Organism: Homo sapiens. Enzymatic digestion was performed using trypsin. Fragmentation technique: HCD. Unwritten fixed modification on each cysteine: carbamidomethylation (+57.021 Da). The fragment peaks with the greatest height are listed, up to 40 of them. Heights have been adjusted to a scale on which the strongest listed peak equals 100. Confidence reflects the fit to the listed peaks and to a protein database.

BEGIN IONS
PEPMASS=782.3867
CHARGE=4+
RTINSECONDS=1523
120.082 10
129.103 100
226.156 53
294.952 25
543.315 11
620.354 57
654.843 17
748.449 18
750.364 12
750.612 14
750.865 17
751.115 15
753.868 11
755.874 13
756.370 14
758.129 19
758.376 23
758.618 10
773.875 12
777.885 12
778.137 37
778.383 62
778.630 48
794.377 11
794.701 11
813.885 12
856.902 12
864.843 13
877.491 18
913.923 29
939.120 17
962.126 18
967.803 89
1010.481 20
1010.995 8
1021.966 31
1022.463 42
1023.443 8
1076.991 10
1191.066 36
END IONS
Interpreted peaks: {"y5": 620.35, "y6 +K": 748.45, "y7 +E": 877.49, "y11^2": 654.84, "y13^2 +SD": 755.87, "y15^2 +SD": 856.90, "y16^2 +N": 913.92, "y18^2 +SE": 1021.97, "y21^2 +PIQ": 1191.07, "y21^3": 794.38, "y26^3": 967.80, "y27^4 +K": 758.13, "b2 +PK": 226.16, "b19^2": 1010.48, "y1-H2O": 129.10, "y19-H2O^2": 1076.99, "p-H2O^4": 777.89, "p-NH3^4": 778.14, "immonium F": 120.08, "y13^2 13C": 756.37, "y27^4 13C": 758.38, "p-NH3^4 13C": 778.38, "p-NH3^4 13C2": 778.63, "y18^2 13C": 1022.46}
Proposed peptide: PKSGFTKPIQSENSDSDSNMVEKPYGRK (high)
Mods: none | Calculated mass: 3125.5088 Da | Explained intensity: 79% | Cleavages seen: 12 of 27 | Observed mass: 3125.518 Da